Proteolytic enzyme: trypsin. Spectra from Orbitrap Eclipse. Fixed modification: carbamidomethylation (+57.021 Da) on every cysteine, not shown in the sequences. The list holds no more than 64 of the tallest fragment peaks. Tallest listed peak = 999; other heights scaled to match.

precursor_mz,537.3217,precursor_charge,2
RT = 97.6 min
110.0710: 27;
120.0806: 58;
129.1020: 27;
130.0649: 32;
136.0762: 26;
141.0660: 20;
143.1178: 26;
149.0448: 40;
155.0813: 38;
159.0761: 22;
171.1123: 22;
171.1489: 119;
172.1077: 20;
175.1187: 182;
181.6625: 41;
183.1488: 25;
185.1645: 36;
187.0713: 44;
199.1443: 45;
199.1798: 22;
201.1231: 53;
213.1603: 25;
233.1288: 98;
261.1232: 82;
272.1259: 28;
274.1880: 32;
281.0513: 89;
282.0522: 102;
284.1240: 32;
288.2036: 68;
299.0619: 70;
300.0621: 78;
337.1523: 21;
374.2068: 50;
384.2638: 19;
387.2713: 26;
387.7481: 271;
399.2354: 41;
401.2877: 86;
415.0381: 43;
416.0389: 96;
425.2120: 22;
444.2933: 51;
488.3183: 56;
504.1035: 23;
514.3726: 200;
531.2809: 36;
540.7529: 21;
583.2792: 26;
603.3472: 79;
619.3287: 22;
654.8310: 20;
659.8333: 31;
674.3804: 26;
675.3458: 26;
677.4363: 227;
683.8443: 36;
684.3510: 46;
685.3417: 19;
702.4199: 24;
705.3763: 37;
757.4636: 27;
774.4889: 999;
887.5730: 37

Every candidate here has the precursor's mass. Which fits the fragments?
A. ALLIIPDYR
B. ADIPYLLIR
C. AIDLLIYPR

Option: B; peptide: ADIPYLLIR. The b and y ions that match come to 1 for A, 10 for B and 3 for C.

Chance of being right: 99%
Annotation: 175.1187 y1; 288.2036 y2; 401.2877 y3; 514.3726 y4; 677.4363 y5; 774.4889 y6; 387.7481 y6^2; 887.5730 y7; 444.2933 y7^2; 187.0713 b2; 384.2638 y3-17; 757.4636 y6-17; 159.0761 a2; 233.1288 internal PY-28; 261.1232 internal PY; 374.2068 internal IPY; 136.0762 immonium Y